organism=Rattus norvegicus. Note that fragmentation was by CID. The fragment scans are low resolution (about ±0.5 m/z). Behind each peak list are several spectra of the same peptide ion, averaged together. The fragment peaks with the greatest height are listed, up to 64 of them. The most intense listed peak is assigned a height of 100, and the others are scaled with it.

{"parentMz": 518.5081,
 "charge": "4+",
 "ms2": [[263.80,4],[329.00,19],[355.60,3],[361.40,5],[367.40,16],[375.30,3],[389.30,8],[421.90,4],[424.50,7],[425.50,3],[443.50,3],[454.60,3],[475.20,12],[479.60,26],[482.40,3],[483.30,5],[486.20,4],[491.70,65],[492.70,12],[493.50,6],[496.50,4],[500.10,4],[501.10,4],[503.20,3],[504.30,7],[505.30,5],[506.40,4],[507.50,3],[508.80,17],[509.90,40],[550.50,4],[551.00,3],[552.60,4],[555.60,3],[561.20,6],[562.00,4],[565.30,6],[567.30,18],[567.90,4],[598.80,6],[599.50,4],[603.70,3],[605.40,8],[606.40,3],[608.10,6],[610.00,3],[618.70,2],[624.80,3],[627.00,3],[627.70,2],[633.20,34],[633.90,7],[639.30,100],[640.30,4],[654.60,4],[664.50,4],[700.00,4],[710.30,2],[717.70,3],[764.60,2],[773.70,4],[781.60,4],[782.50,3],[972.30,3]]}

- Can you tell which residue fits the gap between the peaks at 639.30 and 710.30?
  Spacing 71.00 -> alanine (A), residue mass 71.04.

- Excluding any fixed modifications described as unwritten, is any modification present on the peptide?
  None.

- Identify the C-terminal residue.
  Arginine (R).

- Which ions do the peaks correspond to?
  389.30 (y3+ +LTR), 639.30 (y5+ +LH), 710.30 (y6+ +A), 367.40 (y9+++ +DHH), 567.30 (y14+++), 605.40 (y15+++ +D), 972.30 (b9+), 633.20 (b17+++), 509.90 (b5+ or b14-H2O+++), 640.30 (y5+ isotope)

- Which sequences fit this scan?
  GVTDHYALDDHHALHLTR
Confidence: 0.99

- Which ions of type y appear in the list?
  y3, y5, y6, y9, y14 and y15.